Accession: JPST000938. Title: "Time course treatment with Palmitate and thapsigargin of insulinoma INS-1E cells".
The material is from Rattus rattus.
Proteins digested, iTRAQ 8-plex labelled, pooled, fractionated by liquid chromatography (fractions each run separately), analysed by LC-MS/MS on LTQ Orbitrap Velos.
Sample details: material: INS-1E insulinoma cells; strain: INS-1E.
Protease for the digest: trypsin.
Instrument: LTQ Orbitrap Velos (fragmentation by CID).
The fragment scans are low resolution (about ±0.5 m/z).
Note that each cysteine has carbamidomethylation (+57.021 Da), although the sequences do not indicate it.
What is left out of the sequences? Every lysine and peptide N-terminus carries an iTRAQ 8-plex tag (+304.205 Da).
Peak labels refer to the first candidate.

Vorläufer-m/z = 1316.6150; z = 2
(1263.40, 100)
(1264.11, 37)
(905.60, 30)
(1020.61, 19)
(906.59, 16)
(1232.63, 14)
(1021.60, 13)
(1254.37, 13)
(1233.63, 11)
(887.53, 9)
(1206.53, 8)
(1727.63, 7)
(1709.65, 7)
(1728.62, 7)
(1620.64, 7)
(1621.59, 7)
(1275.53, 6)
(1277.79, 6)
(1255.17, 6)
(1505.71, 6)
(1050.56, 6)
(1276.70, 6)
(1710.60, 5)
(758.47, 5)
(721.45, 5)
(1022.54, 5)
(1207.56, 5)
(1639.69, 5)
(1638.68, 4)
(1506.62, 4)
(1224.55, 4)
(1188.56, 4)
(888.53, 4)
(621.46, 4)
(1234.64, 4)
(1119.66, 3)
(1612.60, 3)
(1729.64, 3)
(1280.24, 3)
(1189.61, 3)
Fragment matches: 721.45 y6, 905.60 y8 +AI, 1020.61 y9 +D, 621.46 b4, 758.47 b5 +H, 887.53 b6 +E, 1050.56 b7 +Y, 1224.55 b9 +SS, 1612.60 b12 +CP[Oxidation]D, 1727.63 b13 +D, 1119.66 b8-H2O, 1206.53 b9-H2O, 1709.65 b13-H2O, 906.59 y8 isotope, 1021.60 y9 isotope, 1710.60 b13-H2O isotope, 1728.62 b13 isotope
Candidate: SGTAHEYSSCP[Oxidation]DDAIFQSLAR (uncertain, 40%)
Observed mass: 2631.215 Da